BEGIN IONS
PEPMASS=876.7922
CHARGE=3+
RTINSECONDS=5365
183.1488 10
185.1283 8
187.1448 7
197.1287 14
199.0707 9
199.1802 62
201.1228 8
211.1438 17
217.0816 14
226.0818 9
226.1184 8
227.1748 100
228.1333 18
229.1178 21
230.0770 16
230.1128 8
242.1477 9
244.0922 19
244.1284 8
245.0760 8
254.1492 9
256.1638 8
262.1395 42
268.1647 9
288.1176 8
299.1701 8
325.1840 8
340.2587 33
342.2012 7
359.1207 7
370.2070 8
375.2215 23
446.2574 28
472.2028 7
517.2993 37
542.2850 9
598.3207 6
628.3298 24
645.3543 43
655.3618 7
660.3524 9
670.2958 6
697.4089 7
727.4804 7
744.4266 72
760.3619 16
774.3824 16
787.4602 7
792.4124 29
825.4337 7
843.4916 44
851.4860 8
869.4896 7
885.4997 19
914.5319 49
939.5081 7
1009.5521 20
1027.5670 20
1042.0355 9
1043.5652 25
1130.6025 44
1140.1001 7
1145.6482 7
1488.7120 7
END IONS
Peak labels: AL internal 185.13; ES-H2O internal 199.07; a2 199.18; LD-CO internal 201.12; ES internal 217.08; NE-H2O internal 226.08; b2 227.17; VQ internal 228.13; LD internal 229.12; DN internal 230.08; NE internal 244.09; y2-H2O 244.13; DE internal 245.08; AAI internal 256.16; y2 262.14; SEA internal 288.12; VQA internal 299.17; b3 340.26; ILD internal 342.20; DNE internal 359.12; VQAA internal 370.21; y3 375.22; y4 446.26; LDNE internal 472.20; y5 517.30; y6-NH3 628.33; y6 645.35; b6 697.41; y7 744.43; y15-H2O 2+ 792.41; y8 843.49; b8-H2O 851.49; b8 869.49; y9 914.53; b10-H2O 1009.55; b10 1027.57; y10 1043.57; y11 1130.60; y14 1488.71
Ranking:
1) ILILDEATSALDNESEAVVQAAIDK (99%)
Mods: none
Theoretical neutral mass: 2627.3542 Da
Backbone bonds with an ion: 16 of 24
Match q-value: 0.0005
From protein: ABC transporter (PHATRDRAFT_21548, B7G341)
Taxon: Phaeodactylum tricornutum

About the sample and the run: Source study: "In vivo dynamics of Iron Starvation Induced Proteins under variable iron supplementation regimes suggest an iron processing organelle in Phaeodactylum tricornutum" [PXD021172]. The analysed material came from Phaeodactylum tricornutum. Sample conditions: material: cells. Enzyme used for proteolysis: trypsin. Analysis was carried out on Q Exactive Plus.